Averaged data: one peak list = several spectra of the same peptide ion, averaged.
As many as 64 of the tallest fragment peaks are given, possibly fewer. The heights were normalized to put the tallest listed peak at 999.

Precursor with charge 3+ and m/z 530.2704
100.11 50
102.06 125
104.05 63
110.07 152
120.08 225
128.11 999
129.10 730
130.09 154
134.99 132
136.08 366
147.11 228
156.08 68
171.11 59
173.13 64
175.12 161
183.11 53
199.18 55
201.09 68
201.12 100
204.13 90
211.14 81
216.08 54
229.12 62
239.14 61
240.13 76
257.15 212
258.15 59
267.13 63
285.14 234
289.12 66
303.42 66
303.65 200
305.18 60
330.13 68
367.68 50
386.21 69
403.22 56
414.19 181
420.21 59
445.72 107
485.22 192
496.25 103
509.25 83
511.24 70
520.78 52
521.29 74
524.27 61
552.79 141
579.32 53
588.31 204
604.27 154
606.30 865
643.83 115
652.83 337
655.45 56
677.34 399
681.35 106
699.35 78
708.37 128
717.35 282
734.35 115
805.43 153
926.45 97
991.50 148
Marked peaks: y1 at 175.12 | y4 at 509.25 | y5 at 606.30 | y5(2+) at 303.65 | y6 at 677.34 | y7 at 805.43 | y7(2+) at 403.22 | y9 at 991.50 | y9(2+) at 496.25 | y10(2+) at 552.79 | y11(2+) at 588.31 | y12(2+) at 652.83 | y13(2+) at 717.35 | b2 at 285.14 | b3 at 414.19 | b4 at 485.22 | y12-18(2+) at 643.83 | b2-18 at 267.13 | a1 at 128.11 | a2 at 257.15 | int. LG at 171.11 | int. EA at 201.09 | int. EK-18 at 240.13 | int. EK at 258.15 | int. EEA at 330.13 | int. GEKA at 386.21 | immonium E at 102.06 | immonium Y at 136.08
Candidate peptides:
1. [+42.0106]-IEEALGEKAPYNGR | 99%
Elemental formula: C69H109N19O24 | Matched intensity: 61% | Stretches of unproven order: G6-E7, Y11-G13

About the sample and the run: Sampled organism(s): Escherichia coli. Dissociation method: HCD.